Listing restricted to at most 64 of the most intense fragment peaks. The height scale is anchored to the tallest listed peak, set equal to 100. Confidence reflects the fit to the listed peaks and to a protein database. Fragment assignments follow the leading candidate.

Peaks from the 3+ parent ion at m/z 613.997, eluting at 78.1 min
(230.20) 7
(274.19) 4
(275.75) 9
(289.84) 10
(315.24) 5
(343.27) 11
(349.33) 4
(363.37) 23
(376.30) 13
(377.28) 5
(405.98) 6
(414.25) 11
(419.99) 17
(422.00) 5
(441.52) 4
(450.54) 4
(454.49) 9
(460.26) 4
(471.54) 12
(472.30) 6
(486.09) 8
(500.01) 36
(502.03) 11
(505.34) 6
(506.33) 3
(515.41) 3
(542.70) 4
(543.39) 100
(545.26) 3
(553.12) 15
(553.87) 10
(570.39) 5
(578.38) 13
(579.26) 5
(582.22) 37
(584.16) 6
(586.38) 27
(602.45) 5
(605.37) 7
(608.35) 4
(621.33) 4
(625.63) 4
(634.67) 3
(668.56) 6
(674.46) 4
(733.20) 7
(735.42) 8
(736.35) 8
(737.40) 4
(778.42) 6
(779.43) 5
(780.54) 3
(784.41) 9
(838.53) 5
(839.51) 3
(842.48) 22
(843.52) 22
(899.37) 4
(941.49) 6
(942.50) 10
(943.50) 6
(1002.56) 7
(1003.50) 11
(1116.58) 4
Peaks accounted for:
274.19 → y2
289.84 → b3 2+
363.37 → b4 2+
419.99 → b5 2+
422.00 → y8 2+
460.26 → y4
500.01 → b6 2+ or y13 3+
502.03 → y9 2+
578.38 → b3
579.26 → b3 M+1
674.46 → y6
838.53 → b5
839.51 → b5 M+1
842.48 → y8
1002.56 → y9
Assignment: (tmt)-NPHFIC(cam)PATIGEVR (confidence 99%)
Modified residues: a TMT 6/10/11-plex tag on the N-terminus and carbamidomethylation on C6
Formula: C79[13C]4H131N22[15N]O22S
Calculated monoisotopic mass: 1838.9664 Da
From protein: Polycomb protein SCMH1 (SCMH1, Q96GD3)
Residues: 180-193
Taxon: Homo sapiens

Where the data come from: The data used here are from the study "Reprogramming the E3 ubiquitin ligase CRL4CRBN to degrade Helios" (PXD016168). The sample derives from Homo sapiens. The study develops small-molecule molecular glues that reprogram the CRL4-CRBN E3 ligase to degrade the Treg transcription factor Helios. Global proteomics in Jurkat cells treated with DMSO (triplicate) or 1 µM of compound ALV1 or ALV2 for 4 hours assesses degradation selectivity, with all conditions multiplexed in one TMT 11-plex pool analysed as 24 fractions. The sample: run type: fraction series; strain: Jurkat; material: cells; health: T-cell acute lymphoblastic leukemia cell line; time: 4 hours; tmt channels: vehicle (DMSO) x3, ALV1 1 µM, ALV2 1 µM; fraction: 9. Proteins were subjected to digestion with trypsin. Note that the data were acquired on Orbitrap Fusion Lumos with CID fragmentation. The fragment scans are low resolution (about ±0.5 m/z).